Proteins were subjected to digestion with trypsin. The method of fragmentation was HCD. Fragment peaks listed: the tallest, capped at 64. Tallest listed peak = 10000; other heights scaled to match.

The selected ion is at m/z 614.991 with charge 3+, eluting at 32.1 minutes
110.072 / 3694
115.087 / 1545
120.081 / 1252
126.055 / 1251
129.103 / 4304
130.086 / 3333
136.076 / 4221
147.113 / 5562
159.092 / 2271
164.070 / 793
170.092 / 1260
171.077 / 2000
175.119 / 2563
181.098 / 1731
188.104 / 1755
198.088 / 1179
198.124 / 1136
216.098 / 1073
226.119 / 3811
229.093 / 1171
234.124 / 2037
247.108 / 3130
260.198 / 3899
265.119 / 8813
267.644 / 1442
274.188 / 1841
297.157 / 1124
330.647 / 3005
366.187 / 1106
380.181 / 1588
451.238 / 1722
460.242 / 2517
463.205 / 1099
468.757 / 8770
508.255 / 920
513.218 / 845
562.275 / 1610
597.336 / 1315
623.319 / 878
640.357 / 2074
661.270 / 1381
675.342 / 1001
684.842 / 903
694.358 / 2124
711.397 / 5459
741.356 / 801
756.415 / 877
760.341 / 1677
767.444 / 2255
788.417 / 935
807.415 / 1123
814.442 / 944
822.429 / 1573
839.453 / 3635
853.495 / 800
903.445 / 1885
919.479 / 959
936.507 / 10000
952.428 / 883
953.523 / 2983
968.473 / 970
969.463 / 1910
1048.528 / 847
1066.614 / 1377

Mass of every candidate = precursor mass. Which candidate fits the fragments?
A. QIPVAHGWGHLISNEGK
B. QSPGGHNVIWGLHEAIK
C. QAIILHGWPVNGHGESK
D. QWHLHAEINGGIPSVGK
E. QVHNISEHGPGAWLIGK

B, peptide QSPGGHNVIWGLHEAIK.

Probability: 99%
Ions assigned: 468.757 y8-NH3++ | 147.113 y1+ | 129.103 y1-H2O+ | 260.198 y2+ | 110.072 imm(H) | 130.086 y1-NH3+ | 330.647 b7-H2O++ | 953.523 y8+ | 159.092 imm(W) | 767.444 y7+ | 640.357 y11++ | 188.104 a2+ | 760.341 b8-NH3+ | 562.275 internal PGGHNV | 380.181 b8-H2O++ | 661.270 b7-NH3+ | 1066.614 y9+ | 597.336 y5+ | 198.088 b2-H2O+ | 463.205 internal PGGHN | 216.098 b2+ | 814.442 y15++